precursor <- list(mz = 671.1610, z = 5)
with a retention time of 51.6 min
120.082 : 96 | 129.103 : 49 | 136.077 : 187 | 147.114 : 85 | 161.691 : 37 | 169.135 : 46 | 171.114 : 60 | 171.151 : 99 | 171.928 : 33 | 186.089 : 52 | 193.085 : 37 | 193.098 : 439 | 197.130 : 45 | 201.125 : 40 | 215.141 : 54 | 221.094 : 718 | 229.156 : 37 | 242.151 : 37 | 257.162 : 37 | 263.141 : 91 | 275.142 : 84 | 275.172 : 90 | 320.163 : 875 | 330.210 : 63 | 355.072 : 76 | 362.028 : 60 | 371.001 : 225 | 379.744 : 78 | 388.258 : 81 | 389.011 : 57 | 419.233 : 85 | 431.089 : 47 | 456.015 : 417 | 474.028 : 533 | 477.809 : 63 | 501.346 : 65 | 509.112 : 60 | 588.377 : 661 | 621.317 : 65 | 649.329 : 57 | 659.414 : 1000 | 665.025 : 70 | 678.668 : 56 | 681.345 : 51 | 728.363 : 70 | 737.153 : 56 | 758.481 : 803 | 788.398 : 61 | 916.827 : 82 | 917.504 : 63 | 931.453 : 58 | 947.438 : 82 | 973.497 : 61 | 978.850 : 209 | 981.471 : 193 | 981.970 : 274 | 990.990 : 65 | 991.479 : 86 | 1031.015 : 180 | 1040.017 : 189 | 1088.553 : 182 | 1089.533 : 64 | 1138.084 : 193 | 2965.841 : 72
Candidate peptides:
1. GYVVGQALQLHADVENQSGKDTSPVVASLLQK	good
Elemental formula: C146H239N41O49
Calculated mass: 3350.7470 Da
Precursor mass error: +6.4 ppm
Matched intensity: 57%
From protein: Arrestin domain-containing protein 1 (ARRDC1, Q8N5I2)
Species: Homo sapiens
Precursor neutral mass: 3350.769 Da
Stretches of unproven order: G1-Y2, G5-Q6, A7-S23, P24-V25
Peaks accounted for:
120.082 : 96 "?" | 129.103 : 49 "y1-H2O" | 136.077 : 187 "imm Y" | 147.114 : 85 "y1" | 161.691 : 37 "?" | 169.135 : 46 "PV-CO internal" | 171.114 : 60 "VA internal" | 171.151 : 99 "?" | 171.928 : 33 "?" | 186.089 : 52 "GQ internal" | 193.085 : 37 "?" | 193.098 : 439 "a2" | 197.130 : 45 "PV internal" | 201.125 : 40 "SL internal" | 215.141 : 54 "?" | 221.094 : 718 "b2" | 229.156 : 37 "?" | 242.151 : 37 "LQ internal" | 257.162 : 37 "y2-H2O" | 263.141 : 91 "YV internal" | 275.142 : 84 "?" | 275.172 : 90 "y2" | 320.163 : 875 "b3" | 330.210 : 63 "y6++" | 355.072 : 76 "?" | 362.028 : 60 "?" | 371.001 : 225 "?" | 379.744 : 78 "y7++" | 388.258 : 81 "y3" | 389.011 : 57 "?" | 419.233 : 85 "b4" | 431.089 : 47 "?" | 456.015 : 417 "?" | 474.028 : 533 "?" | 477.809 : 63 "y9++" | 501.346 : 65 "y4" | 509.112 : 60 "?" | 588.377 : 661 "y5" | 621.317 : 65 "?" | 649.329 : 57 "?" | 659.414 : 1000 "y6" | 665.025 : 70 "?" | 678.668 : 56 "?" | 681.345 : 51 "?" | 728.363 : 70 "?" | 737.153 : 56 "?" | 758.481 : 803 "y7" | 788.398 : 61 "?" | 916.827 : 82 "y26+++" | 917.504 : 63 "?" | 931.453 : 58 "?" | 947.438 : 82 "?" | 973.497 : 61 "?" | 978.850 : 209 "?" | 981.471 : 193 "?" | 981.970 : 274 "?" | 990.990 : 65 "?" | 991.479 : 86 "?" | 1031.015 : 180 "?" | 1040.017 : 189 "?" | 1088.553 : 182 "?" | 1089.533 : 64 "?" | 1138.084 : 193 "?" | 2965.841 : 72 "?"

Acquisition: organism=Homo sapiens. Enzymatic digestion was performed using trypsin. Fragmentation | HCD.